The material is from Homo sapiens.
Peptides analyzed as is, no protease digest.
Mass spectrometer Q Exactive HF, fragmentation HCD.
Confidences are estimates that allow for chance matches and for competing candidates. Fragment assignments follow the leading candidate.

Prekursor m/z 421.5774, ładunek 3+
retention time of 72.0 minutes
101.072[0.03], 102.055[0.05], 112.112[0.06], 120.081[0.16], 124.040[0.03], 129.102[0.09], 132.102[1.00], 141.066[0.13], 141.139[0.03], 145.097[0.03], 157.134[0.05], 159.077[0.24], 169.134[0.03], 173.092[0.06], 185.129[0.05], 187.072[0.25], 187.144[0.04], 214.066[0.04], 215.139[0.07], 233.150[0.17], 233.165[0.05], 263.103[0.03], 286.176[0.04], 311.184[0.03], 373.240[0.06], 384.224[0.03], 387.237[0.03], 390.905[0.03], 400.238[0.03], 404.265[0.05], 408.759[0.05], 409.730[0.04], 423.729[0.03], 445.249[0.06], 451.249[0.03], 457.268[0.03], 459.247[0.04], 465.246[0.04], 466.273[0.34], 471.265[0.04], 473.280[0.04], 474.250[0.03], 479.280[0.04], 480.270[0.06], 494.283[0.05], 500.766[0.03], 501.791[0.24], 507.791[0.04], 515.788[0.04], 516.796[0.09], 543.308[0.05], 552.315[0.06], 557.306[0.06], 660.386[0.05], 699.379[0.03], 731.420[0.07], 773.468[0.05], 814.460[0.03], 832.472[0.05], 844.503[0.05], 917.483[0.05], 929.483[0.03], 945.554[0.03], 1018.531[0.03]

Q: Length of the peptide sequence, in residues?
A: 11 residues.

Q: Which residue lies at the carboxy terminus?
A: It is leucine or isoleucine (L/I).

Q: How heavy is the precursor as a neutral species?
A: The m/z less the proton mass (1.00728), all multiplied by 3, is 1261.710 Da.

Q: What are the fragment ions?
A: y1 132.102, b2 187.072, a2 159.077, y2 233.150, immonium F 120.081, y2-H2O 215.139, b8++ 480.270, internal AT 173.092, b10-H2O++ 557.306, immonium E 102.055, internal IA-CO 157.134, internal IA 185.129, y3-H2O 286.176, b9++ 515.788, y8-H2O++ 473.280, b8-H2O++ 471.265, internal AT-CO 145.097, b7++ 423.729, b6 699.379, internal DF 263.103, y8-H2O 945.554

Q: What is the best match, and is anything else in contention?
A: GEIKRDFIATL
Conf.: very high, 99%
Alternative assignments: none in contention

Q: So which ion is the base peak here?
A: m/z 132.102: y1, the last residue (L), charge 1+.

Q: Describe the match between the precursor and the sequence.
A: Error +5.8 ppm vs. calculated m/z 421.5750.

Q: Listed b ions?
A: b2, b6, b7, b8 and b9.